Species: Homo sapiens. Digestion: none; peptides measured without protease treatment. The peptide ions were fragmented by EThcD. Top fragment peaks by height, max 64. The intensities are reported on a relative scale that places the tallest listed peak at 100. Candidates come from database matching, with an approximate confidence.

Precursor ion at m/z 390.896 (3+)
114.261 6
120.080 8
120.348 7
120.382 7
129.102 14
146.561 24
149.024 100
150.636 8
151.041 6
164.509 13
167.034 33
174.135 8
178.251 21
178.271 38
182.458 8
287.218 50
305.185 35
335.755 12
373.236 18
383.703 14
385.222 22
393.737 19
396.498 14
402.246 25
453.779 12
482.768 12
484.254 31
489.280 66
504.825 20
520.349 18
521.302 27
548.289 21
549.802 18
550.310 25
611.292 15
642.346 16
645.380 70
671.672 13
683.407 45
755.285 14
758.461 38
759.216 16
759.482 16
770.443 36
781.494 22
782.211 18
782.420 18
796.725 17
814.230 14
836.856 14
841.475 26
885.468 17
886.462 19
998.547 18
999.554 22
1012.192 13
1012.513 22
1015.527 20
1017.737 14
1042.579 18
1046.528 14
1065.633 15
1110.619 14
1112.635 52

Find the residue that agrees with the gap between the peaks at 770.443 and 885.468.
That is a gap of 115.025, so it matches aspartate (D) (residue mass 115.027).

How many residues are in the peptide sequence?
9 residues long.

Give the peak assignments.
mz,ion
129.102,y1-H2O
174.135,c1
287.218,c2
385.222,b3
393.737,y6^2
402.246,c3
489.280,c4
521.302,c8^2
645.380,c5
683.407,z5
758.461,c6
770.443,z6
885.468,z7
998.547,z8
999.554,z8+i

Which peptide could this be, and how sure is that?
RLDSRLWPK (confidence 0.99)

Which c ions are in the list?
c1, c2, c3, c4, c5, c6 and c8.

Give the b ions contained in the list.
b3.

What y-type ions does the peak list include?
y6.